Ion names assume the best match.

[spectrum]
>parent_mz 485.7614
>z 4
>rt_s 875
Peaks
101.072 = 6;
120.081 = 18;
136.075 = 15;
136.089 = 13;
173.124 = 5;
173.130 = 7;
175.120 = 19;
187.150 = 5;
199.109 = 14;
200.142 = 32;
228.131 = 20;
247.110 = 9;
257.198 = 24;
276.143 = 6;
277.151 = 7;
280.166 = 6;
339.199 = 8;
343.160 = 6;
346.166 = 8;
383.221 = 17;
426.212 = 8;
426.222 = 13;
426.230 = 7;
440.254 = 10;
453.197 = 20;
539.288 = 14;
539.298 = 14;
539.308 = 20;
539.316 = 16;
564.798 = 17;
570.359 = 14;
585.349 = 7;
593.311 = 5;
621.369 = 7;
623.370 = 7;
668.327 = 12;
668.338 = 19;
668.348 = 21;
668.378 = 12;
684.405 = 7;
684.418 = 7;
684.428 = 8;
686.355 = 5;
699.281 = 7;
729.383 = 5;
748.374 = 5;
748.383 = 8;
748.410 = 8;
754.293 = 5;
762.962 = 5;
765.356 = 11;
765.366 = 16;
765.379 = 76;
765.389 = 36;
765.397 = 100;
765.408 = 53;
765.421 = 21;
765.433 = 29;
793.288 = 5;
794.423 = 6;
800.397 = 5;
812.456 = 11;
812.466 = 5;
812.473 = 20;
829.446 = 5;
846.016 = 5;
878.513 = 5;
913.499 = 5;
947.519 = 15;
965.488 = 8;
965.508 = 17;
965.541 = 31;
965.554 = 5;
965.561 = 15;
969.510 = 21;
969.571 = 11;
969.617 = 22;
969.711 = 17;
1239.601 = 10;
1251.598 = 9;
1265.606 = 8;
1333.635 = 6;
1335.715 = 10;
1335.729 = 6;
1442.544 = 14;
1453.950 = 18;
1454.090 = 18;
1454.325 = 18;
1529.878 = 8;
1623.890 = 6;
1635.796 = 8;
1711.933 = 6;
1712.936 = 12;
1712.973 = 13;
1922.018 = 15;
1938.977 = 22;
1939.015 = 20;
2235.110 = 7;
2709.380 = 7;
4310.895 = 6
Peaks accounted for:
175.12,y1
426.22,y3
539.31,y4
668.35,y5
765.40,y6
965.51,y8
564.80,y9^2
1712.94,y14
913.50,y15^2
228.13,b2
570.36,b5
684.41,b6
812.47,b7
748.37,y6-NH3
947.52,y8-H2O
1239.60,y10-NH3
339.20,b3-NH3
440.25,b4-NH3
200.14,a2
101.07,imm Q
136.08,imm Y
Match: NLKTLNQYSIPEINHR [0.99]
Formula: C85H138N26O26
Error: -5.7 ppm
Observed mass: 1939.016 Da
Residues the ladder does not order: K3-L5, S9-I10, N14-H15

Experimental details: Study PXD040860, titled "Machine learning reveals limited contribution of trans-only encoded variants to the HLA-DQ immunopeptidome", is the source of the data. Sample organism: Homo sapiens. Recorded for this sample: run type: fraction series; strain: IHW09004; material: HLA-homozygous B lymphoblastoid cells; medium: RPMI with 15% fetal bovine serum and sodium pyruvate; extract: HLA-DQ-bound peptides (SPVL3 antibody affinity eluate); fraction: RP-HPLC fraction 20. No protease was added before measurement. The spectra were recorded on TripleTOF 5600.